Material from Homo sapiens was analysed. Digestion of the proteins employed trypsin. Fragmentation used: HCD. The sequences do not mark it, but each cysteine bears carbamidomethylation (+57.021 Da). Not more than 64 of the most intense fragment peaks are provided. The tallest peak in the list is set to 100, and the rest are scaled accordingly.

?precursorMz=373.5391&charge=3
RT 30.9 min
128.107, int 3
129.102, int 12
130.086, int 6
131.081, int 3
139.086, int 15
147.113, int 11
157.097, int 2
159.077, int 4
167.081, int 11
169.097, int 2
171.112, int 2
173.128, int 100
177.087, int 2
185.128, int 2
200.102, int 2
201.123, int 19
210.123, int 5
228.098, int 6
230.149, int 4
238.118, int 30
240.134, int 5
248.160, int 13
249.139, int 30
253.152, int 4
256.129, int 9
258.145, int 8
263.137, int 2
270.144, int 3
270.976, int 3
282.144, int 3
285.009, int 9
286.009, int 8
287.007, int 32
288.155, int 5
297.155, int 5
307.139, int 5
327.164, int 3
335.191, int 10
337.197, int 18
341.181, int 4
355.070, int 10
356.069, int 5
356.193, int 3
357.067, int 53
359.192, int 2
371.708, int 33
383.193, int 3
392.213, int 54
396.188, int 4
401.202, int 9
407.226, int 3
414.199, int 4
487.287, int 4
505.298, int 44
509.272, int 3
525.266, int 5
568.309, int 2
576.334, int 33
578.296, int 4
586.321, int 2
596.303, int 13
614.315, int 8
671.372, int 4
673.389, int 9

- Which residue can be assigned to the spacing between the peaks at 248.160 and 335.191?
  It works out to 87.031, which fits serine (S) (residue mass 87.032).

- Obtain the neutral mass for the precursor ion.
  1117.595 Da, from (m/z − 1.00728) × 3.

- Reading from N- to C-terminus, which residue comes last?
  It is lysine (K).

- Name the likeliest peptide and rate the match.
  SLSASPALGSTK
Estimated confidence: high, 99%

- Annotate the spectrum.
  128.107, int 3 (none)
129.102, int 12 (y1-H2O)
130.086, int 6 (y1-NH3)
131.081, int 3 (SA-CO internal)
139.086, int 15 (none)
147.113, int 11 (y1)
157.097, int 2 (none)
159.077, int 4 (SA internal)
167.081, int 11 (none)
169.097, int 2 (PA internal)
171.112, int 2 (LG internal)
173.128, int 100 (a2)
177.087, int 2 (none)
185.128, int 2 (AL internal)
200.102, int 2 (none)
201.123, int 19 (b2)
210.123, int 5 (none)
228.098, int 6 (none)
230.149, int 4 (y2-H2O)
238.118, int 30 (ASP-H2O internal)
240.134, int 5 (LGS-H2O internal)
248.160, int 13 (y2)
249.139, int 30 (none)
253.152, int 4 (y5^2+)
256.129, int 9 (ASP internal)
258.145, int 8 (LGS internal)
263.137, int 2 (none)
270.144, int 3 (b3-H2O)
270.976, int 3 (none)
282.144, int 3 (none)
285.009, int 9 (none)
286.009, int 8 (none)
287.007, int 32 (none)
288.155, int 5 (b3)
297.155, int 5 (none)
307.139, int 5 (none)
327.164, int 3 (ASPA internal)
335.191, int 10 (y3)
337.197, int 18 (y7^2+)
341.181, int 4 (b4-H2O)
355.070, int 10 (none)
356.069, int 5 (none)
356.193, int 3 (none)
357.067, int 53 (none)
359.192, int 2 (b4)
371.708, int 33 (y8-H2O^2+)
383.193, int 3 (none)
392.213, int 54 (y4)
396.188, int 4 (none)
401.202, int 9 (none)
407.226, int 3 (y9-H2O^2+)
414.199, int 4 (none)
487.287, int 4 (y5-H2O)
505.298, int 44 (y5)
509.272, int 3 (none)
525.266, int 5 (b6-H2O)
568.309, int 2 (none)
576.334, int 33 (y6)
578.296, int 4 (none)
586.321, int 2 (a7)
596.303, int 13 (b7-H2O)
614.315, int 8 (b7)
671.372, int 4 (none)
673.389, int 9 (y7)

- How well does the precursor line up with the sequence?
  The mass error is -2.2 ppm, as the calculated m/z is 373.5399.

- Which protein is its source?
  NAD kinase (NADK, O95544), residues 46 to 57.